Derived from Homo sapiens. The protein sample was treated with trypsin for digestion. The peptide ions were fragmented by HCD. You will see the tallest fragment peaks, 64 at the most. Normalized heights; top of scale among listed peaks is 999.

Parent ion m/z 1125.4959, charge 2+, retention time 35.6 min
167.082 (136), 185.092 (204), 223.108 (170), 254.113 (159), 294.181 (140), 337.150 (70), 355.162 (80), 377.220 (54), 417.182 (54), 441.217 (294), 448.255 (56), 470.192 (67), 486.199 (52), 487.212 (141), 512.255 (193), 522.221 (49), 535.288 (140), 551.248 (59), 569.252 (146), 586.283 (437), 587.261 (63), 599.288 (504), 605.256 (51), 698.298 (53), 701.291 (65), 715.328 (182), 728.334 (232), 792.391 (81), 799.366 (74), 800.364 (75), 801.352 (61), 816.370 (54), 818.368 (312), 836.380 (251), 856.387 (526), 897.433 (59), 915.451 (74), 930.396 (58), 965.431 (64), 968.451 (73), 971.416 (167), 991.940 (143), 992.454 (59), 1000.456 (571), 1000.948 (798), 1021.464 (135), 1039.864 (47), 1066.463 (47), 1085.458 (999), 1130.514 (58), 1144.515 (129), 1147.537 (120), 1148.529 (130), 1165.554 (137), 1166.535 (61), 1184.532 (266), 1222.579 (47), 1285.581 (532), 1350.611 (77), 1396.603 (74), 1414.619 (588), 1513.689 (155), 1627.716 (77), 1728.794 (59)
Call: SYPSSTNVETVNDGAESAM[Oxidation]FK
Reliability: 0.99
Modified residues: oxidation on M19; Chemical formula: C94H144N24O38S; Theoretical neutral mass: 2248.9794 Da; Residues the ladder does not order: S1-Y2, P3-S5, F20-K21
Ion assignments:
y2 294.18
y3 441.22
y4 512.26
y5 599.29
y6 728.33
y7 799.37
y8 856.39
y9 971.42
y10 1085.46
y11 1184.53
y12 1285.58
y13 1414.62
y14 1513.69
y15 1627.72
y16 1728.79
y19^2 1000.46
b5 522.22
b8 836.38
b9 965.43
b10 1066.46
b11 1165.55
y3-CH4SO 377.22
y4-CH4SO 448.26
y5-CH4SO 535.29
y8-CH4SO 792.39
y10-CH4SO 1021.46
y13-H2O 1396.60
y19-CH4SO^2 968.45
y19-NH3^2 991.94
b4-H2O 417.18
b6-H2O 605.26
b8-H2O 818.37
b11-H2O 1147.54
b11-NH3 1148.53
a2 223.11
int(PS-H2O) 167.08
int(PS) 185.09
int(PSSTN) 487.21
int(PSSTNV) 586.28
y7 iso1 800.36